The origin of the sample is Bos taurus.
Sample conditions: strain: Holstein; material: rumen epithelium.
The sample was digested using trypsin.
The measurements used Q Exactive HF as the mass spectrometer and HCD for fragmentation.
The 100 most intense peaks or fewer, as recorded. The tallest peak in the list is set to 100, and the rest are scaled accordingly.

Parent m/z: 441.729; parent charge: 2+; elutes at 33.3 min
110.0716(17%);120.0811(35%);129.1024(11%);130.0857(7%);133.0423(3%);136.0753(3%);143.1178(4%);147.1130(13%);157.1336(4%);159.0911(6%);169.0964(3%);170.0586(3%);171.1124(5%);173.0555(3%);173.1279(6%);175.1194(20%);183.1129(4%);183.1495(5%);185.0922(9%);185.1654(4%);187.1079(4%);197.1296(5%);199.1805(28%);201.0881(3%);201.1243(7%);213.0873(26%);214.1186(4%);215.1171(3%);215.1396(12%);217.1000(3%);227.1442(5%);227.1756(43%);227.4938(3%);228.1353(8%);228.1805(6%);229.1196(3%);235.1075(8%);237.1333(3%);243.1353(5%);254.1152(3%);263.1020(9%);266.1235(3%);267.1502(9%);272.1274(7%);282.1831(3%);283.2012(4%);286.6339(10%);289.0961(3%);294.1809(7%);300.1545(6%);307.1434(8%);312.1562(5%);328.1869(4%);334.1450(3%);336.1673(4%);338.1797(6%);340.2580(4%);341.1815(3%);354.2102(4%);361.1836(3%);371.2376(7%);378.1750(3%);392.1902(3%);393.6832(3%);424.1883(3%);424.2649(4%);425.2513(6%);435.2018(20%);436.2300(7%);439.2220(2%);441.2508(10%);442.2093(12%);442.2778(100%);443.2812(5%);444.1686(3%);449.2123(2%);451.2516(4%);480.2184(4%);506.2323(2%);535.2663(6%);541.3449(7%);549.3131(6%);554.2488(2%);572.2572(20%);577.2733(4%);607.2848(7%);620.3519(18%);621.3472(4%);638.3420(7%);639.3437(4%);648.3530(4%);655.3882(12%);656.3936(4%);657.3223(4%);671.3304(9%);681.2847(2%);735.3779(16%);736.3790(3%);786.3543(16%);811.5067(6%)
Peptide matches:
1. FDALFNR, probability 0.90
Monoisotopic mass: 881.4396 Da
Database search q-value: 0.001
Source protein: CWF19-like protein 1 (CWF19L1, E1BG07)
Residues: 58-64
Matched peaks: 175.12 = y1; 436.23 = y3; 549.31 = y4; 620.35 = y5; 735.38 = y6; 263.10 = b2; 235.11 = a2; 120.08 = immonium F; 736.38 = y6 13C